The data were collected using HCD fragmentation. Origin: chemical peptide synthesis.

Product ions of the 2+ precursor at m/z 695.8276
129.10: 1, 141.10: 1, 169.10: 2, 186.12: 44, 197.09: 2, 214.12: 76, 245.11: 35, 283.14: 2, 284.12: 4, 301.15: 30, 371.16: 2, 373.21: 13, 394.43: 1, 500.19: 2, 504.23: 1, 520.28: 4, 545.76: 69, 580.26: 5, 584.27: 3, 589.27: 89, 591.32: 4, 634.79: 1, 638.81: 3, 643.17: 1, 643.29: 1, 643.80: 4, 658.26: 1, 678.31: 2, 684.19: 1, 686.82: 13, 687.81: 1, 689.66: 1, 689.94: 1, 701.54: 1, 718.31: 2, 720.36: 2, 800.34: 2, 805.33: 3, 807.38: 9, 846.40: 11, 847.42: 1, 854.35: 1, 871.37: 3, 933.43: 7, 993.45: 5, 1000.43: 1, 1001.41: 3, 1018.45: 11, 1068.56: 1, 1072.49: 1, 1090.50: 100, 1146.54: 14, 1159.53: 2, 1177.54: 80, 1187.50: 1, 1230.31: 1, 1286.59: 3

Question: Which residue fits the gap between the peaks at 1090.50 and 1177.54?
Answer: The interval measures 87.04 and matches serine (S), residue mass 87.03.

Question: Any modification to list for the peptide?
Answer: Nope.

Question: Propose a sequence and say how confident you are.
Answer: NVSPGESEAFKPE - 99%

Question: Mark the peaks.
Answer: a2 at 186.12, b2-17 at 197.09, b2 at 214.12, y2 at 245.11, b3-18 at 283.14, b3-17 at 284.12, b3 at 301.15, internal SPGE at 371.16, y3 at 373.21, y4 at 520.28, y10^2 at 545.76, y11-18^2 at 580.26, b6 at 584.27, y11^2 at 589.27, y12^2 at 638.81, precursor-18^2 at 686.82, y6 at 720.36, b8 at 800.34, y7 at 807.38, b9-17 at 854.35, y9 at 993.45, b10-18 at 1000.43, b10 at 1018.45, y10-18 at 1072.49, y10 at 1090.50, b11 at 1146.54, y11-18 at 1159.53, y11 at 1177.54

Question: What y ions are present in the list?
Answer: y2, y3, y4, y6, y7, y9, y10, y11 and y12.

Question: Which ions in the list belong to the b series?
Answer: b2, b3, b6, b8, b10 and b11.

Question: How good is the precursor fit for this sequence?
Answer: The m/z should be 695.8279 in theory, so the error is -0.4 ppm.